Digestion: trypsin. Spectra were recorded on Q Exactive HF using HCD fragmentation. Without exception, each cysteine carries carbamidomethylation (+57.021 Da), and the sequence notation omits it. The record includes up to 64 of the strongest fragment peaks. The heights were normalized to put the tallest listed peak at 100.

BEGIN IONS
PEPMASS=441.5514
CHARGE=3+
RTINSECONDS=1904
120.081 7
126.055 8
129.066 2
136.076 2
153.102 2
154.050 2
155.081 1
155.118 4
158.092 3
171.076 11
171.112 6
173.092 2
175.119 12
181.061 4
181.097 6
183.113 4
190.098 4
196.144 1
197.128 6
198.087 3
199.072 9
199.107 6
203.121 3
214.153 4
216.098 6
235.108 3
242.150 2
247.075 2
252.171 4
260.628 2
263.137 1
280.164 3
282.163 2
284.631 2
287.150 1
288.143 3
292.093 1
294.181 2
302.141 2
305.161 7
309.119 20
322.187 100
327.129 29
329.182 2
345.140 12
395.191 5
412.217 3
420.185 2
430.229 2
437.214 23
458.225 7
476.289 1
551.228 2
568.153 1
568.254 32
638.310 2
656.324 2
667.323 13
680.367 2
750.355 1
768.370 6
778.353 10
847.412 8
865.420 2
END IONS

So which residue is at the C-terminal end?
Residue: arginine (R).

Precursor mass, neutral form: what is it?
With 1.00728 as the proton mass, (m/z − 1.00728) × 3 = 1321.632 Da.

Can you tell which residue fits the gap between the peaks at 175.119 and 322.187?
It works out to 147.068, which fits phenylalanine (F) (residue mass 147.068).

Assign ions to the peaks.
120.081	Imm-F
158.092	y1-NH3
171.112	internal PT-CO
175.119	y1
181.097	internal PT-H2O
198.087	internal SQ-H2O
199.072	b2-H2O
199.107	internal PT
214.153	internal QL-CO
216.098	internal SQ
242.150	internal QL
247.075	internal MD
284.631	y4²⁺
305.161	y2-NH3
322.187	y2
327.129	b3-H2O
329.182	internal SQL
345.140	b3
420.185	y3-NH3
430.229	a4
437.214	y3
458.225	b4
551.228	y4-NH3
568.254	y4
638.310	b6-H2O
656.324	b6
667.323	y5
750.355	y6-H2O
768.370	y6
847.412	y7-H2O
865.420	y7

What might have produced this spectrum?
1. ESQLPTVMDFR [confident]

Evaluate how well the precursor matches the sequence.
Against the calculated m/z of 441.5518, the error is -1.0 ppm.